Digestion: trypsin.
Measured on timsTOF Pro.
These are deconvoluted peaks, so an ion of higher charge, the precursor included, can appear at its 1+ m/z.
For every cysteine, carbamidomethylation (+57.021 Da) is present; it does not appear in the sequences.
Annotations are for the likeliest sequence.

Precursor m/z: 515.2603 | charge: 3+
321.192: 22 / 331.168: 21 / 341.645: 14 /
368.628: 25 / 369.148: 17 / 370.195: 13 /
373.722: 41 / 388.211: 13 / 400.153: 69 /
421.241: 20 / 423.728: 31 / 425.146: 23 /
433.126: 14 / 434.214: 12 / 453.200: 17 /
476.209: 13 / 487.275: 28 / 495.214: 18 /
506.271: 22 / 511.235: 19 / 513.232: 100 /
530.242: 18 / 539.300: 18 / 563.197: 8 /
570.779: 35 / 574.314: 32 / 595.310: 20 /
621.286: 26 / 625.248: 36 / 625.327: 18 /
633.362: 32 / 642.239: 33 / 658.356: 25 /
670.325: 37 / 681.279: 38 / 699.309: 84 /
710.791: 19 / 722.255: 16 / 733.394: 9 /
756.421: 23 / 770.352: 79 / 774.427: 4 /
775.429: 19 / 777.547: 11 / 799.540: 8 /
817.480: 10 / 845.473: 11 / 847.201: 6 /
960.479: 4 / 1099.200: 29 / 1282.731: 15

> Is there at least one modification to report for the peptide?
No, nothing to report.

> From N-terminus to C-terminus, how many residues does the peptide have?
13 residues in total.

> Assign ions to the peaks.
513.23 y4, 699.31 y5, 770.35 y6, 400.15 y3, 574.31 b5, 487.28 b4, 756.42 b7-H2O, 331.17 b6 2+, 495.21 y4-H2O, 388.21 b3, 370.20 b3-H2O, 845.47 b8, 774.43 b7

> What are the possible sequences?
- LHHVSSLAWLDEH, 0.99